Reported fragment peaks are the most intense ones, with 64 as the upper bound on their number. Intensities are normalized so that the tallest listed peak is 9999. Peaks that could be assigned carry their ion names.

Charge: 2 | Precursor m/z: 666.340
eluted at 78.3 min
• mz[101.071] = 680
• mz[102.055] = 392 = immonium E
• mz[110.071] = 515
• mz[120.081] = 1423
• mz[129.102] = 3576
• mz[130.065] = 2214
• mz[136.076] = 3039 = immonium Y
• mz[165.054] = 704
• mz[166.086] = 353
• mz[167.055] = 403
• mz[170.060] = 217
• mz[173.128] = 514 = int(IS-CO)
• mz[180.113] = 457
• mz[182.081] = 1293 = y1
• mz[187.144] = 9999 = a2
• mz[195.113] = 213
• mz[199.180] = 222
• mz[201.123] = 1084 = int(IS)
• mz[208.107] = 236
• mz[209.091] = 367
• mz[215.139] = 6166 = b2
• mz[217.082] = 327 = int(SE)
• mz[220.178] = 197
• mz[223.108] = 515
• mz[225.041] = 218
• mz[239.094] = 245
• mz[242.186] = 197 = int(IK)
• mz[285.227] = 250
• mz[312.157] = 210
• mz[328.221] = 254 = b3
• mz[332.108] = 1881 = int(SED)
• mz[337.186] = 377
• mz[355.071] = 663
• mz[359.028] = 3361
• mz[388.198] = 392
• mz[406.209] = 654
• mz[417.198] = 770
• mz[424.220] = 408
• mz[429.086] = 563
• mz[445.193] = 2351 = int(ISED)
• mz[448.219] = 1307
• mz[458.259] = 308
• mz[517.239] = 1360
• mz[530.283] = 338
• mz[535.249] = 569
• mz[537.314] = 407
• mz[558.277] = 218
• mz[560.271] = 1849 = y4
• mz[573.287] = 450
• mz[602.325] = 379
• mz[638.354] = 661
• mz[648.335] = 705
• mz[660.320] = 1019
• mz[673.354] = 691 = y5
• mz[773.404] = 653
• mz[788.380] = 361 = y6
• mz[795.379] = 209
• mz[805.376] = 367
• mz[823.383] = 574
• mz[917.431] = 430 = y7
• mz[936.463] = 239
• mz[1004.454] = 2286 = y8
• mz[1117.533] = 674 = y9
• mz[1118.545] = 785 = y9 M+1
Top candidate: TLISEDIKSYY [99%]
PTMs: none
Calculated monoisotopic mass: 1330.6656 Da
Matched intensity: 53%
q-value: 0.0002
Protein: Tyrosine-protein phosphatase non-receptor type 1 (PTPN1, P18031)
Residues: 143-153

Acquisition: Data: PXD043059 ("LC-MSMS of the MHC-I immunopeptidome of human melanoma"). Sample species: Homo sapiens. Experimental condition: extract: MHC class I immunoprecipitated peptides. Keep in mind that nobody digested this sample with a protease before measuring it. Mass spectrometer used: orbitrap.